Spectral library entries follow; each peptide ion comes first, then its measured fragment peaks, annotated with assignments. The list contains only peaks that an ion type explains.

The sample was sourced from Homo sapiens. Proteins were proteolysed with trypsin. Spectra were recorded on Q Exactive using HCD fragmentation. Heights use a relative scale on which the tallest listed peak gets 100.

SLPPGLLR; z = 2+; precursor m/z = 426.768
112.087 2 imm(R-17)
127.086 2 internal-PG-28
143.117 8 internal-GL-28
155.081 10 internal-PG
158.092 2 y1-17
171.112 2 internal-GL
173.128 100 a2
175.118 22 y1
183.112 2 b2-18
195.112 2 internal-PP
201.123 19 b2
268.165 3 internal-PGL
278.184 53 y5^2
288.202 3 y2
326.710 86 y6^2
458.307 14 y4
538.332 2 y5-17
555.359 96 y5
635.384 3 y6-17
652.412 69 y6
Confidence: fairly confident

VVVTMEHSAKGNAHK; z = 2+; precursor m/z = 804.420
110.071 22 imm(H)
129.102 10 y1-18
147.113 9 y1
171.149 54 a2
199.144 100 b2
201.122 11 internal-VT
266.161 16 y2-18
284.171 30 y2
298.212 23 b3
300.191 8 internal-VVT
355.209 10 y3
362.137 8 internal-TME
381.249 23 b4-18
399.260 24 b4
461.205 9 internal-VTME
475.251 14 y9^2
512.289 11 b5-18
526.272 34 y5
539.770 8 y10^2
605.292 15 y11^2
646.810 14 y12-18^2
654.367 19 y6
655.815 55 y12^2
659.342 11 b6
696.345 20 y13-18^2
705.349 72 y13^2
722.358 8 b14-18^2
722.856 8 b14-17^2
725.403 25 y7
731.366 43 b14^2
754.884 15 y14^2
768.405 10 a7
794.425 9 y8-18
795.413 60 prec-18^2
796.402 26 b7
812.435 58 y8
883.432 14 b8
931.485 12 y9-18
936.456 9 b9-18
949.493 82 y9
954.469 12 b9
1060.526 14 y10-18
1078.536 50 y10
1082.567 11 b10
1209.577 39 y11
1253.628 12 b12
1292.615 10 y12-18
1310.624 56 y12
1324.665 25 b13
1409.691 29 y13
Confidence: confident

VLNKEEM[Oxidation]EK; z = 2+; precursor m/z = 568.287
129.102 100 y1-18
130.086 12 y1-17
147.113 28 y1
185.165 100 a2
200.139 6 internal-LN-28
213.160 31 b2
228.134 18 internal-LN
243.145 7 internal-NK
276.155 5 y2
423.187 5 y3
430.211 5 y7-64^2
453.696 5 y7-17^2
462.209 50 y7^2
486.753 17 y8-64^2
501.230 4 internal-NKEE
510.240 4 y8-17^2
518.751 29 y8^2
536.286 43 prec-64^2
552.233 14 y4
559.282 6 prec-18^2
559.772 5 prec-17^2
617.277 14 y5-64
663.267 5 y5-18
681.275 42 y5
745.373 12 y6-64
809.370 33 y6
859.412 50 y7-64
905.403 6 y7-18
923.411 71 y7
1036.495 7 y8
Confidence: confident

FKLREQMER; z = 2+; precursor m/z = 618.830
112.087 7 imm(R-17)
120.081 16 imm(F)
158.092 6 y1-17
175.119 80 y1
276.170 12 b2
304.161 2 y2
389.252 5 b3
481.245 6 y7^2
531.770 4 b8^2
536.780 18 y8-17^2
545.295 4 y8^2
545.354 7 b4
563.258 16 y4
609.822 10 prec-18^2
610.314 100 prec-17^2
646.400 5 a5
674.289 6 y5-18
674.395 8 b5
692.300 18 y5
802.453 7 b6
831.374 17 y6-17
905.496 5 a7
933.494 11 b7
944.459 46 y7-17
1034.541 23 a8
1045.510 4 b8-17
1062.537 57 b8
1072.547 2 y8-17
Confidence: confident

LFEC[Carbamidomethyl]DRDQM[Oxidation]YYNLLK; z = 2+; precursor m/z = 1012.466
120.081 5 imm(F)
129.102 15 y1-18
130.086 9 y1-17
136.075 12 imm(Y)
147.112 16 y1
228.134 3 internal-NL
233.164 7 a2
242.186 3 y2-18
260.196 19 y2
261.159 7 b2
278.113 5 internal-YN
373.280 8 y3
390.201 2 b3
391.197 3 internal-YNL
441.175 4 internal-YYN
487.323 9 y4
606.242 9 b9^2
650.384 5 y5
687.775 6 b10^2
769.305 4 b11^2
813.449 3 y6
821.359 3 b6
826.326 12 b12^2
882.869 16 b13^2
936.384 9 b7
980.464 100 prec-64^2
1003.462 4 prec-18^2
1003.953 7 prec-17^2
1064.443 8 b8
1147.479 5 b9-64
1211.475 9 b9
1310.547 7 b10-64
1374.543 7 b10
1473.607 8 b11-64
1509.611 2 a11
1537.605 6 b11
1587.650 8 b12-64
1651.645 9 b12
1700.742 6 b13-64
1736.743 4 a13
1764.731 7 b13
1813.820 4 b14-64
1877.817 4 b14
Confidence: confident